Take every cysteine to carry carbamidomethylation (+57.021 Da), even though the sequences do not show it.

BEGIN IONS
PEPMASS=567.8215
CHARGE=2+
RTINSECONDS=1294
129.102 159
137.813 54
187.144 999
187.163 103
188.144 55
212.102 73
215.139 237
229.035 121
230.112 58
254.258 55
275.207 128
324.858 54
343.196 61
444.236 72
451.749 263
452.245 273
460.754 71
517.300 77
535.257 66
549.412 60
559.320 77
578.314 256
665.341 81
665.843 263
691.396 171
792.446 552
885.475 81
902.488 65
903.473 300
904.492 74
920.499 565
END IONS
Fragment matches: 129.102 is y1-H2O; 187.144 is a2; 212.102 is int QT-H2O; 215.139 is b2; 230.112 is int QT; 275.207 is y2; 343.196 is b3; 451.749 is y8-H2O++; 452.245 is y8-NH3++; 460.754 is y8++; 517.300 is y9++; 578.314 is y5; 691.396 is y6; 792.446 is y7; 902.488 is y8-H2O; 903.473 is y8-NH3; 920.499 is y8
Peptide call: TLQTLSSEKK
Match probability: 0.99
Mods: none | Precursor mass error: -0.7 ppm | Bonds covered: 6 of 9 | From protein: Serine/threonine-protein kinase DCLK1 (DCLK1, O15075) | Species: Homo sapiens

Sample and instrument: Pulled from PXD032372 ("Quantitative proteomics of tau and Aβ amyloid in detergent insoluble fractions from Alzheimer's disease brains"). The specimen is from Homo sapiens. The sample: material: frontal cortex; clinical group: Alzheimer's disease. Proteins were subjected to digestion with trypsin. Tandem mass spectra were obtained on Orbitrap Eclipse by means of HCD fragmentation.